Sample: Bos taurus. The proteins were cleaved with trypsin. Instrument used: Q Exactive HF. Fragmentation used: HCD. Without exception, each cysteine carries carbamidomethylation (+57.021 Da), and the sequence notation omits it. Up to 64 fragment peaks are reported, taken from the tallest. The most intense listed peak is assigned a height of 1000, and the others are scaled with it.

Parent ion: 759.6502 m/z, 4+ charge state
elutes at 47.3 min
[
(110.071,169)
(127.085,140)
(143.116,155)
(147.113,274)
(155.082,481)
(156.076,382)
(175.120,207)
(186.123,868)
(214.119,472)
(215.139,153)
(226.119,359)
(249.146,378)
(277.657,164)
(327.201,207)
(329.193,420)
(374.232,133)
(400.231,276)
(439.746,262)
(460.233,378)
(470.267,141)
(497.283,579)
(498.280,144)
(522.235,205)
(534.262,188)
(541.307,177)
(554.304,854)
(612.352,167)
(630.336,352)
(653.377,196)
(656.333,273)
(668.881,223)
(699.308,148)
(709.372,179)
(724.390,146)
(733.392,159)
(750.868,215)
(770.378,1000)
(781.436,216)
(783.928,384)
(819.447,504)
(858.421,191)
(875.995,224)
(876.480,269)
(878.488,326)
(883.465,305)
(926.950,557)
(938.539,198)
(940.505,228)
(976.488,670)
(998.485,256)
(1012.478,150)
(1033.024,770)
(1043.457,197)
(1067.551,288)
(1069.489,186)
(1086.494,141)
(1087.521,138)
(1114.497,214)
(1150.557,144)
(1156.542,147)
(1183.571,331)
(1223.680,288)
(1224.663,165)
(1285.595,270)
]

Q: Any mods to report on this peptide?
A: The answer is no.

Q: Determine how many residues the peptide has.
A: Length: 30 residues.

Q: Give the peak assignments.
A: 147.113 y1, 938.539 y9, 1223.680 y12, 668.881 y13^2, 733.392 y14^2, 783.928 y15^2, 819.447 y16^2, 875.995 y17^2, 940.505 y18^2, 470.267 b4, 541.307 b5, 656.333 b6, 770.378 b8, 883.465 b9, 998.485 b10, 1156.542 b12, 1285.595 b13, 724.390 y14-H2O^2, 127.085 b2-NH3^2, 534.262 b11-H2O^2, 926.950 b19-NH3^2, 976.488 b20-NH3^2, 327.201 internal VVGA, 110.071 immonium H

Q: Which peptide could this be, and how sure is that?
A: RLEAADGGLDSAELATELGVEHQTVVGAVK [0.99]

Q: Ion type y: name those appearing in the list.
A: y1, y9, y12, y13, y14, y15, y16, y17 and y18.

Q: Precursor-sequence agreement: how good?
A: The theoretical value, m/z 759.6466, yields a relative error of +4.8 ppm.

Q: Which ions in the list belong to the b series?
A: b4, b5, b6, b8, b9, b10, b12 and b13.

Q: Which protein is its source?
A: Phenylalanine--tRNA ligase alpha subunit (FARSA, A7MBD4), residues 13 to 42.